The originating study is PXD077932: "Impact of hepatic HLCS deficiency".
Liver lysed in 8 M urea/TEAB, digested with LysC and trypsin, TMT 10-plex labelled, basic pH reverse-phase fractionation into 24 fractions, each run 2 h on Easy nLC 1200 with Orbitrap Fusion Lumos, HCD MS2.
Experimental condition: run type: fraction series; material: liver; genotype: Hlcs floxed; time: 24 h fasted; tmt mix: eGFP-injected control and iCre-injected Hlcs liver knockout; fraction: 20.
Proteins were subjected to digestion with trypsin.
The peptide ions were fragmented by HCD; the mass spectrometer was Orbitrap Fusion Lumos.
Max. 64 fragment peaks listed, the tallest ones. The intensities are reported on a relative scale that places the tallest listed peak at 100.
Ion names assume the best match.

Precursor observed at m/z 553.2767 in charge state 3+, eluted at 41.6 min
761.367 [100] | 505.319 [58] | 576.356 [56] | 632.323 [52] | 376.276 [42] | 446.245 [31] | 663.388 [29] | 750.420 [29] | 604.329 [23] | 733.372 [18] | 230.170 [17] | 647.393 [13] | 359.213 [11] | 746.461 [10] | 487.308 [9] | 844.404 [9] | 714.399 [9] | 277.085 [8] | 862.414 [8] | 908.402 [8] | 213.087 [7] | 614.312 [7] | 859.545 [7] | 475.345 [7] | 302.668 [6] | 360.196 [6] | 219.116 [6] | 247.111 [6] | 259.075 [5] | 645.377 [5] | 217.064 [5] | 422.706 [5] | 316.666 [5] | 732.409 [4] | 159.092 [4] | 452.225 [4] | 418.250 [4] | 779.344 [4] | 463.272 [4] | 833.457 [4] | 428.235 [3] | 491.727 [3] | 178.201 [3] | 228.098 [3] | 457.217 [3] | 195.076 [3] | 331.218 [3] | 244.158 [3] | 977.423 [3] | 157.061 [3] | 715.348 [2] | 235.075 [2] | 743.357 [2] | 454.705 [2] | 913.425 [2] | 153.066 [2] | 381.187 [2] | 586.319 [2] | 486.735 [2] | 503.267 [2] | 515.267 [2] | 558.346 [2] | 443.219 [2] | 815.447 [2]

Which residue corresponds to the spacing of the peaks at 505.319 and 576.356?
Observed 71.037, residue mass 71.037, matched to alanine (A).

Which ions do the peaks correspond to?
| m/z | ion |
|---|---|
| 376.276 | y1 +K(+229.16) |
| 505.319 | y2 +E |
| 576.356 | y3 +A |
| 663.388 | y4 +S |
| 750.420 | y5 +S |
| 359.213 | b1 +(+229.16)-E |
| 446.245 | b2 +S |
| 632.323 | b3 +W |
| 761.367 | b4 +E |
| 908.402 | b5 +M(+15.99) |
| 487.308 | y2-H2O |
| 244.158 | y2-H2O^2 |
| 558.346 | y3-H2O |
| 645.377 | y4-H2O |
| 732.409 | y5-H2O |
| 833.457 | y6-CH4SO |
| 428.235 | b2-H2O |
| 614.312 | b3-H2O |
| 743.357 | b4-H2O |
| 844.404 | b5-CH4SO |
| 977.423 | b6-H2O |
| 331.218 | a1 |
| 418.250 | a2 |
| 604.329 | a3 |
| 733.372 | a4 |
| 217.064 | internal M(+15.99)S-H2O |
| 235.075 | internal M(+15.99)S |
| 259.075 | internal EM(+15.99)-H2O |
| 277.085 | internal EM(+15.99) |
| 159.092 | W immonium |
| 230.170 | whole tag |

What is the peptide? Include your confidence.
  (+229.16)-ESWEM(+15.99)SSAEK(+229.16): 0.99

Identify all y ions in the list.
y1, y2, y3, y4 and y5.

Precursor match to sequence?
The m/z calculates to 553.2763, so the error is +0.7 ppm.

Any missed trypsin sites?
The peptide contains none.

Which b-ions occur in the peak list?
b1, b2, b3, b4 and b5.